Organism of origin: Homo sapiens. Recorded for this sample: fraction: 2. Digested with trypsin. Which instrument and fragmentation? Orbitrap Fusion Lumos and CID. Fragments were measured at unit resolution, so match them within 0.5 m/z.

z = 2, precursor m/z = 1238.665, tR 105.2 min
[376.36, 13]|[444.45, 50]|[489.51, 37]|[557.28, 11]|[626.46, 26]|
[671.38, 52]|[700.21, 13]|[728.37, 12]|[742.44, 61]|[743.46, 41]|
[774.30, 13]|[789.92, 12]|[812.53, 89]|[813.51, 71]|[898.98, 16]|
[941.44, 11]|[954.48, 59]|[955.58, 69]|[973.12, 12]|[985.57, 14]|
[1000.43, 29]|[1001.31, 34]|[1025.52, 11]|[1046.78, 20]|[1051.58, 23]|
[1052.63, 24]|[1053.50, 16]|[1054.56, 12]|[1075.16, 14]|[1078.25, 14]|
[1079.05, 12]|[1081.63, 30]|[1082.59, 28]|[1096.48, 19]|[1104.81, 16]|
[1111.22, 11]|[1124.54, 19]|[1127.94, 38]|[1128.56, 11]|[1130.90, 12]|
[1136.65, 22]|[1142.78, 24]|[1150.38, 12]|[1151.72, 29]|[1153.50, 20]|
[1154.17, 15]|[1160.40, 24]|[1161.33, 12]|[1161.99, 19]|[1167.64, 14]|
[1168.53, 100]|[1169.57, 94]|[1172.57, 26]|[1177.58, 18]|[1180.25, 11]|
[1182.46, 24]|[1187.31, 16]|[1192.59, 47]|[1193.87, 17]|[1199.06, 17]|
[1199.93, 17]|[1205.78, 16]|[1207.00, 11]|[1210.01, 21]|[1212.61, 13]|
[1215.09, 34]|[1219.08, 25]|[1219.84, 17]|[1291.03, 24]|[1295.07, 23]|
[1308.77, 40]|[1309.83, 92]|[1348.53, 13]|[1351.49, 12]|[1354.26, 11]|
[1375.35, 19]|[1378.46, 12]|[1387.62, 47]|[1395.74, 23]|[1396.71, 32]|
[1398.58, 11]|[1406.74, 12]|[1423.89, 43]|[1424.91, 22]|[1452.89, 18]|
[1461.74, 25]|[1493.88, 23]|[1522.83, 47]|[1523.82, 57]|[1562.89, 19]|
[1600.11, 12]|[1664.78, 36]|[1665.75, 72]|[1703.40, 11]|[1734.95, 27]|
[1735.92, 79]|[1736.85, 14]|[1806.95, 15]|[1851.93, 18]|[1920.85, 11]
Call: [TMT6plex]-VDINAPDVDVQGPDWHLK[TMT6plex]
Conf.: 99%
Close rivals: none
PTMs: a TMT 6/10/11-plex tag on the N-terminus and a TMT 6/10/11-plex tag on K18
Calculated monoisotopic mass: 2475.3164 Da
Intensity explained: 30%
Cleavages seen: 13 of 17
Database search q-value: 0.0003
Protein match: Neuroblast differentiation-associated protein AHNAK (AHNAK, Q09666)
Species: Homo sapiens
Order not fixed by the main ion series: V1-D2, P6-D7, V10-Q11, P13-D14
Fragment matches: b9 at 1168.53, y4 at 812.53, b5 at 742.44, b7 at 954.48, b4 at 671.38, b2 at 444.45, y11 at 1522.83, y10 at 1423.89, y9 at 1308.77, y2 at 489.51, b14 at 1664.78, y7 at 1081.63, y13 at 1734.95, y3 at 626.46, b11 at 1395.74, y10 13C at 1424.91, b12 at 1452.89, y1 at 376.36, y10-NH3 at 1406.74, b3 at 557.28, a8 at 1025.52